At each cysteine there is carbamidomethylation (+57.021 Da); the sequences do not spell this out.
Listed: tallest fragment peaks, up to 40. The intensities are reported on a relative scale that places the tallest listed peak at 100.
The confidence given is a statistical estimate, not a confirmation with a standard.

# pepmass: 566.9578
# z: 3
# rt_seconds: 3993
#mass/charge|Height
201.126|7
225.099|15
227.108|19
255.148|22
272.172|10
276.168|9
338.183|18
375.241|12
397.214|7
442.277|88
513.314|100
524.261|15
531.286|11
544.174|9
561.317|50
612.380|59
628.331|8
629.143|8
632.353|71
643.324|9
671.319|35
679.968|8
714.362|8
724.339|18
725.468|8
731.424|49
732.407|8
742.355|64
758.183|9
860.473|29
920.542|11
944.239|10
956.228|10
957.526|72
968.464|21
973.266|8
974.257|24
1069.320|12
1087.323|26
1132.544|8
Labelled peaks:
957.53	y8
632.35	y5
742.36	b7
561.32	y4
731.42	y6
671.32	b6
860.47	y7
968.46	b9
338.18	b3
724.34	b7-H2O
225.10	b2
375.24	y3
276.17	y2
643.32	a6
714.36	a7
201.13	int VT
397.21	int APEV
Proposed sequence: SHIADFAPEVAWVTR
Confidence: confident, 99%
Other possibilities: none
Chemical formula: C78H115N21O22
Theoretical neutral mass: 1697.8526 Da
Intensity explained: 50%
Backbone bonds with an ion: 10 of 14
Order not shown by the fragments: S1-H2, A4-F6, T14-R15

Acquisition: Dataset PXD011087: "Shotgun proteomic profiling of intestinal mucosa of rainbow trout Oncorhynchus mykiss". The sample originates from Oncorhynchus mykiss. Proteins were subjected to digestion with trypsin. Recorded on TripleTOF 5600.